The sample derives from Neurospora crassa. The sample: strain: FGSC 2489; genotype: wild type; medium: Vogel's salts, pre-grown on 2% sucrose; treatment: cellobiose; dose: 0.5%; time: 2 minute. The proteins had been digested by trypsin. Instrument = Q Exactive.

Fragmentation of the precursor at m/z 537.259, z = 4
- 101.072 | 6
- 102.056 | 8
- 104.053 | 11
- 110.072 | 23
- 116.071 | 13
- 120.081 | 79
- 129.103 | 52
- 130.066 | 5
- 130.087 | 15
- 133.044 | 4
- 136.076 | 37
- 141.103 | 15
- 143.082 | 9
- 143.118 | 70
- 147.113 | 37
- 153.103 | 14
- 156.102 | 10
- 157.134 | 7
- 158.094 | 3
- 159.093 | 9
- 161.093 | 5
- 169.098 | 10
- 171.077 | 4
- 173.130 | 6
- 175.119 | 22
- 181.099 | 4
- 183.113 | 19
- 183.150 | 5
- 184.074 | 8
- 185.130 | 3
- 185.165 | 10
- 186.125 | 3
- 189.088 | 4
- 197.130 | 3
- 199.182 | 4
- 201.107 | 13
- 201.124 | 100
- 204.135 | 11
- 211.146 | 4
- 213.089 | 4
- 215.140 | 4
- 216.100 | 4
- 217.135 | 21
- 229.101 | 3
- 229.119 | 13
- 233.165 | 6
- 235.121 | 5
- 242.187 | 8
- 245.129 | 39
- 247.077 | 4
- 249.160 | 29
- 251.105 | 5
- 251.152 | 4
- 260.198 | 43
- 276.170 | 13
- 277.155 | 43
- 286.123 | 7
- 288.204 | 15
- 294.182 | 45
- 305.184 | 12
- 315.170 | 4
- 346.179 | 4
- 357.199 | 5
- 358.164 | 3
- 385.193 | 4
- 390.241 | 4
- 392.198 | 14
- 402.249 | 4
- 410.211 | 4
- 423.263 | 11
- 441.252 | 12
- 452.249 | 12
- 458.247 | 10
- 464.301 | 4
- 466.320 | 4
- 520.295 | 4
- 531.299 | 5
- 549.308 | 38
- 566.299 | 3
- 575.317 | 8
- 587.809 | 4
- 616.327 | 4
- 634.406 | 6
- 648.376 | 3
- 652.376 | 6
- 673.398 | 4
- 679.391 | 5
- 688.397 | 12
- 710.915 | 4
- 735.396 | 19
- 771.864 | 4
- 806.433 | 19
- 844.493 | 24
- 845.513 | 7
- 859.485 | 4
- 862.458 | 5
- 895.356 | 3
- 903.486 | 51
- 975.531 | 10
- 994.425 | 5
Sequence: DIEVFSMC(+57.02)EHHLVPFTGK 99%
Mods: carbamidomethylation on C8
Elemental formula: C96H144N24O28S2
Calculated monoisotopic mass: 2145.0023 Da
Bonds covered: 9 of 17
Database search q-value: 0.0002
Taxon: Neurospora crassa
Stretches of unproven order: D1-I2, V4-F5, S6-L12
Fragment ions: 102.056 (imm(E)) | 104.053 (imm(M)) | 110.072 (imm(H)) | 120.081 (imm(F)) | 129.103 (y_1-H2O) | 130.087 (y_1-NH3) | 133.044 (imm(C(cam))) | 147.113 (y_1) | 186.125 (y_2-H2O) | 201.124 (a_2) | 204.135 (y_2) | 229.119 (b_2) | 305.184 (y_3) | 346.179 (int PFT) | 358.164 (b_3) | 441.252 (y_8-NH3++) | 452.249 (y_4) | 531.299 (y_5-H2O) | 549.308 (y_5) | 648.376 (y_6) | 771.864 (y_13++)